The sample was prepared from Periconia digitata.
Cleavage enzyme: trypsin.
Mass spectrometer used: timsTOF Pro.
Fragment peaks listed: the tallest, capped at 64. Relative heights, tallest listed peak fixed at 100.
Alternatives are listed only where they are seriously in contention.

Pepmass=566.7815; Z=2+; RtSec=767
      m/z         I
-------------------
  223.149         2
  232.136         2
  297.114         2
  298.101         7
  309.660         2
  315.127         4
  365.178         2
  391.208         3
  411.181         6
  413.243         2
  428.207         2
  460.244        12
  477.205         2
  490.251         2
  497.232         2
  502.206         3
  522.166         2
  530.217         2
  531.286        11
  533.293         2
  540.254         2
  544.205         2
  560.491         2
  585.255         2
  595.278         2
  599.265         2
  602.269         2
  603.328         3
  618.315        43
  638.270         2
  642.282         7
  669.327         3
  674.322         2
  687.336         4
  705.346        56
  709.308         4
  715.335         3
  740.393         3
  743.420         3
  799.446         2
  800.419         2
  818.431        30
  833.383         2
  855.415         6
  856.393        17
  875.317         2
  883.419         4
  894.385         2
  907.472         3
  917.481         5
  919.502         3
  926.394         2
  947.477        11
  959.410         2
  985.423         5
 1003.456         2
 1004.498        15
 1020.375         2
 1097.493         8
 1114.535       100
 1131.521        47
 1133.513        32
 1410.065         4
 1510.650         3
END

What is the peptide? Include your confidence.
  QGELSSAVEGR | 0.99

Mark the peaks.
232.136 y2+
297.114 b3-H2O+
298.101 b3-NH3+
309.660 y6++
315.127 b3+
411.181 b4-NH3+
428.207 b4+
460.244 y4+
497.232 b5-H2O+
531.286 y5+
585.255 b6-NH3+
602.269 b6+
618.315 y6+
687.336 y7-H2O+
705.346 y7+
800.419 y8-H2O+
818.431 y8+
883.419 b9-H2O+
947.477 y9+
1004.498 y10+